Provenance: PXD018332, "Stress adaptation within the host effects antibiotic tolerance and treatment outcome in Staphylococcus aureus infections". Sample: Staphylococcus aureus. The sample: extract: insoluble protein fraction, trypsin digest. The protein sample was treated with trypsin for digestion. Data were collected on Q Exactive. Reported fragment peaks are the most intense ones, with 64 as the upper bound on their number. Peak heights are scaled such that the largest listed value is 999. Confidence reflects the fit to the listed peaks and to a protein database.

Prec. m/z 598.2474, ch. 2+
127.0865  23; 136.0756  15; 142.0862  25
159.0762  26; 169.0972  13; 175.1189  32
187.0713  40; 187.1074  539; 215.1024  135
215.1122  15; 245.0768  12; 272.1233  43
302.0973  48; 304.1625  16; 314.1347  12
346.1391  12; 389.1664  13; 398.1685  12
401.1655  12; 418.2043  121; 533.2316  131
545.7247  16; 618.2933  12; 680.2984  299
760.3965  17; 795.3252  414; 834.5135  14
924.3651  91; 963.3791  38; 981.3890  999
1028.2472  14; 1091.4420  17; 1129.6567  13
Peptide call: DVGEDFDNER, 99%
Theoretical neutral mass: 1194.4789 Da
Precursor error: +1.1 ppm
Bonds covered: 8 of 9
Protein match: 4,4'-diapophytoene synthase (crtM, Q99R75)
Protein positions: 172-181
Residues the ladder does not order: D1-V2
Fragment annotation:
127.0865  23 <?>; 136.0756  15 <?>; 142.0862  25 <?>
159.0762  26 <internal GE-CO>; 169.0972  13 <?>; 175.1189  32 <y1+>
187.0713  40 <internal GE>; 187.1074  539 <a2+>; 215.1024  135 <b2+>
215.1122  15 <?>; 245.0768  12 <internal ED>; 272.1233  43 <b3+>
302.0973  48 <internal GED>; 304.1625  16 <y2+>; 314.1347  12 <?>
346.1391  12 <?>; 389.1664  13 <?>; 398.1685  12 <y6++>
401.1655  12 <b4+>; 418.2043  121 <y3+>; 533.2316  131 <y4+>
545.7247  16 <?>; 618.2933  12 <?>; 680.2984  299 <y5+>
760.3965  17 <?>; 795.3252  414 <y6+>; 834.5135  14 <?>
924.3651  91 <y7+>; 963.3791  38 <y8-H2O+>; 981.3890  999 <y8+>
1028.2472  14 <?>; 1091.4420  17 <?>; 1129.6567  13 <?>